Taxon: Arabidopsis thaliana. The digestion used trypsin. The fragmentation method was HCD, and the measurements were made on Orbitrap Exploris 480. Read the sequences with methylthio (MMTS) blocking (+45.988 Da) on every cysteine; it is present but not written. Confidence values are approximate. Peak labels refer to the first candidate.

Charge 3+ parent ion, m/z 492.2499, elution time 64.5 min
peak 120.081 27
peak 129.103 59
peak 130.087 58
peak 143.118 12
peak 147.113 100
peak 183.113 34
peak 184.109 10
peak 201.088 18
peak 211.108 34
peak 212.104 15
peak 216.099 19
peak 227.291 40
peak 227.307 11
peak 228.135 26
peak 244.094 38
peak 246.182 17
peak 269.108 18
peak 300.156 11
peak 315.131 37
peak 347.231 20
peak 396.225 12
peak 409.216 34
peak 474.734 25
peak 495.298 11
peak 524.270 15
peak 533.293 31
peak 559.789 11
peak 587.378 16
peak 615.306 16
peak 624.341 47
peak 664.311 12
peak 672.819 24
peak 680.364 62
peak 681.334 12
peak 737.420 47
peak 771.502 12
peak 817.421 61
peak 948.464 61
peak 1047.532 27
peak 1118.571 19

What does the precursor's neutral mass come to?
1473.728 Da, obtained as 3 × (m/z − 1.00728).

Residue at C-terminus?
K, that is, lysine.

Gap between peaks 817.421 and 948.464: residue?
The peaks are 131.043 apart, matching methionine (M) with residue mass 131.040.

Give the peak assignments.
147.113 y1
347.231 y3
533.293 y5
680.364 y6
817.421 y7
409.216 y7++
948.464 y8
474.734 y8++
1047.532 y9
524.270 y9++
1118.571 y10
559.789 y10++
681.334 y12++
228.135 b2
129.103 y1-H2O
130.087 y1-NH3
615.306 y11-H2O++
672.819 y12-NH3++
211.108 b2-NH3
201.088 internal-EA
216.099 internal-NE-CO
244.094 internal-NE
269.108 internal-MH
300.156 internal-EAV
315.131 internal-NEA
120.081 imm F

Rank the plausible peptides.
LNEAVMHFGESIK
Est. probability: 0.99